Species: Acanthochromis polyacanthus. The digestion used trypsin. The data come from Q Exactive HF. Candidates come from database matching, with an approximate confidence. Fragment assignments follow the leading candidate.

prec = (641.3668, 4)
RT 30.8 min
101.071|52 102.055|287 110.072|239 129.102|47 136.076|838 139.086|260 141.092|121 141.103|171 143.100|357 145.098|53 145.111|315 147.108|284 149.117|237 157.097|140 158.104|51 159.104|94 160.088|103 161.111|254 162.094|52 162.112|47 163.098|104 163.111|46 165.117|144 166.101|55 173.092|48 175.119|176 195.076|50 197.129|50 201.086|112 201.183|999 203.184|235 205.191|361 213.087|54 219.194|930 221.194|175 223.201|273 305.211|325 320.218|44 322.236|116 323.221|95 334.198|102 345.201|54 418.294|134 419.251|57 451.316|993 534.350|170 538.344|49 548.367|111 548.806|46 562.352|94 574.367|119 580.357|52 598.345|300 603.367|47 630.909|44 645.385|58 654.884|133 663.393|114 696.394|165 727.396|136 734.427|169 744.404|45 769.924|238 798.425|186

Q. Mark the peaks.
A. 451.316 = y1 +K(itraq8), 598.345 = y2 +M(ox), 727.396 = y3 +E, 798.425 = y4 +A, 548.806 = b4^2, 654.884 = b6^2 +VL, 769.924 = b8^2 +TE, 534.350 = y2-CH4SO, 663.393 = y3-CH4SO, 734.427 = y4-CH4SO, 696.394 = b7-H2O^2, 102.055 = E immonium, 305.211 = tag ion

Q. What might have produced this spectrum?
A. (itraq8)-K(itraq8)EDDVLTELLAEM(ox)K(itraq8)
Probability correct: 99%
Alternatives: none found

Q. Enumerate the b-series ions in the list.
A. b4, b6 and b8.

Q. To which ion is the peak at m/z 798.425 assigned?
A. The peak at m/z 798.425 is the ion y4, which here means the last 4 residues (AEMK), charge 1+.

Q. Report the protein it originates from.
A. Coronin (A0A3Q1ESE5), residues 468 to 481.